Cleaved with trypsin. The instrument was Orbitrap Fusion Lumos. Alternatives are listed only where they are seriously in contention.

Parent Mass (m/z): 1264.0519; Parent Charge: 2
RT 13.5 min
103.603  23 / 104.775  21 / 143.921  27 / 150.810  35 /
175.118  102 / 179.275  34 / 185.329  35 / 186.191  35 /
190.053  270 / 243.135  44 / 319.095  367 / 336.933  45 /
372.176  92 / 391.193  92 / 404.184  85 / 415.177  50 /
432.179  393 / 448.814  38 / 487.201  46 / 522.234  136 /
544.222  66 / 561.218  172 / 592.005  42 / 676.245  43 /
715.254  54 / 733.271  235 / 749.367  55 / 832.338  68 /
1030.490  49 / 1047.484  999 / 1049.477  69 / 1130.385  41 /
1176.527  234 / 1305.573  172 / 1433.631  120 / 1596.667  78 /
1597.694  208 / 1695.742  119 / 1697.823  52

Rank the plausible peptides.
(ac)-M(ox)ELEDGVVYQEEPGGSGAVMSER (0.99)

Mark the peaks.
[(175.12, "y1"), (190.05, "b1"), (243.14, "EL internal"), (319.10, "b2"), (372.18, "ELE internal"), (391.19, "y3"), (404.18, "a3"), (432.18, "b3"), (487.20, "ELED internal"), (522.23, "y4"), (561.22, "b4"), (676.25, "b5"), (715.25, "b6-H2O"), (733.27, "b6"), (749.37, "y7"), (832.34, "b7"), (1047.48, "y11"), (1176.53, "y12"), (1305.57, "y13"), (1433.63, "y14"), (1695.74, "y16")]

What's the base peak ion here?
m/z 1047.484 is identified as y11, representing the last 11 residues (PGGSGAVMSER), charge 1+.

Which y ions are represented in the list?
y1, y3, y4, y7, y11, y12, y13, y14 and y16.